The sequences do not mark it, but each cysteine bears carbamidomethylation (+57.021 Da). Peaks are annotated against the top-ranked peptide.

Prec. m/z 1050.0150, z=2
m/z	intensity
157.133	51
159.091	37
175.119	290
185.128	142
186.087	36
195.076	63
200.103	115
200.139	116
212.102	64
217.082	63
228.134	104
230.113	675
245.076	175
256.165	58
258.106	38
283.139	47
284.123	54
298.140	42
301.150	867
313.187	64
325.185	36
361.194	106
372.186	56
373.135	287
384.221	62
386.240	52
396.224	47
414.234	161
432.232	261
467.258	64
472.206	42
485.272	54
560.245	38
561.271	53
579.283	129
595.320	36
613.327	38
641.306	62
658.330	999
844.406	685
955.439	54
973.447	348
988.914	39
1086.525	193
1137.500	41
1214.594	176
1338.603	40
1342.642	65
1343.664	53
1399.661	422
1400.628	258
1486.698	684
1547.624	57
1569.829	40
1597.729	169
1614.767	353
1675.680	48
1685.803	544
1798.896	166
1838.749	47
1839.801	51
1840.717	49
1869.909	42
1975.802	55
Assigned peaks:
ion	m/z
y5	658.330
b3	301.150
y6	844.406
y12	1486.698
b2	230.113
y14	1685.803
y11	1399.661
y13	1614.767
y7	973.447
y1	175.119
y3	432.232
y8	1086.525
y9	1214.594
y13-NH3	1597.729
y15	1798.896
b4	414.234
int. AL	185.128
int. QA	200.103
y2	361.194
y10	1342.642
int. QAL	313.187
b2-H2O	212.102
b5-H2O	467.258
int. QALA	384.221
y5-NH3	641.306
int. ALA	256.165
b5	485.272
y7-H2O	955.439
b3-NH3	284.123
y4	561.271
a4	386.240
int. AL-CO	157.133
b4-H2O	396.224
b3-H2O	283.139
int. PEA	298.140
y16	1869.909
b6	613.327
imm W	159.091
b6-H2O	595.320
int. GQ	186.087
Top candidate: TQALAQSGQQLEWPEAWR
Probability correct: 99%
Runners-up: none close
Modified residues: none | Formula: C93H139N27O29 | Matched intensity: 81% | Bonds covered: 16 of 17 | Source protein: Thymidine phosphorylase (TYMP, P19971) | Order taken from the database: T1-Q2

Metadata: The sample originates from Homo sapiens. Experimental condition: clinical group: rheumatoid arthritis; material: CD14+ monocytes; treatment: tocilizumab; time: 4 months; method: LC-MS/MS Q Exactive. These are HCD spectra.